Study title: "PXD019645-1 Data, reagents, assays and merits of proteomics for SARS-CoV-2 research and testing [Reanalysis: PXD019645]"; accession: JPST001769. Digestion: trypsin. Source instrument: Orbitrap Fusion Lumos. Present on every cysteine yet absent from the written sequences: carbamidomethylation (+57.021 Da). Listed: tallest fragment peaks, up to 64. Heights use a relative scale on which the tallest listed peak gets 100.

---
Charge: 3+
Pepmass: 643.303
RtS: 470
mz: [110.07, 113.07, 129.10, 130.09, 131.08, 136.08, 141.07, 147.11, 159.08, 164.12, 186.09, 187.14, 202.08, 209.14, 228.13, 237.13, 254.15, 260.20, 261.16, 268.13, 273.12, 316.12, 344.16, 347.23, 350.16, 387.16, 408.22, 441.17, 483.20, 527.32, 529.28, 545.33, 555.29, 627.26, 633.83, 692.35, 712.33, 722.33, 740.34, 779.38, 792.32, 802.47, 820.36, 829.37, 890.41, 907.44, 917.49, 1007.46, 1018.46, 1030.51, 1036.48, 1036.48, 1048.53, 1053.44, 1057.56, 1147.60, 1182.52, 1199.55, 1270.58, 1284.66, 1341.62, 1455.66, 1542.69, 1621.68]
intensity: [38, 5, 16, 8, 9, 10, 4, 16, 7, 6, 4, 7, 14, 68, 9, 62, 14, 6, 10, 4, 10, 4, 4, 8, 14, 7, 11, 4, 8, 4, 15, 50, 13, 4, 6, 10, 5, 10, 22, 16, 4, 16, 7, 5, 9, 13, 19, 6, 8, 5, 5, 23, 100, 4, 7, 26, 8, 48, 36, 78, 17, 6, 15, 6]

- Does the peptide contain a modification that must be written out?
  No modification to report.

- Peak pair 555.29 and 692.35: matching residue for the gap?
  The distance between the peaks is 137.06, which fits the residue mass of histidine (H), 137.06.

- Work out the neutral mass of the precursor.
  1926.887 Da; that is (m/z − 1.00728) times 3.

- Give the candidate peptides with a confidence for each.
  GTLNSNAAYEQSHFFNK
Match confidence: confident
Lower-ranked matches: nothing close

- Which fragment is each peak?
  147.11  y1
261.16  y2
131.08  y2^2+
408.22  y3
555.29  y4
692.35  y5
779.38  y6
907.44  y7
1036.48  y8
1199.55  y9
1270.58  y10
1341.62  y11
1455.66  y12
1542.69  y13
159.08  b2
129.10  y1-H2O
130.09  y1-NH3
890.41  y7-NH3
1018.46  y8-H2O
1182.52  y9-NH3
820.36  y14-NH3^2+
141.07  b2-H2O
254.15  b3-H2O
273.12  SNA internal
316.12  NSN internal
344.16  SNAA internal
387.16  NSNA internal
110.07  immonium H
136.08  immonium Y
Likely also present: HVMDGSLPTSLK (2+, m/z 642.83): b2 237.13, y2 260.20, y3 347.23, b4 483.20, y5 545.33, b6 627.26, b7 740.34, y8 802.47, y9 917.49, y10 1048.53, y11 1147.60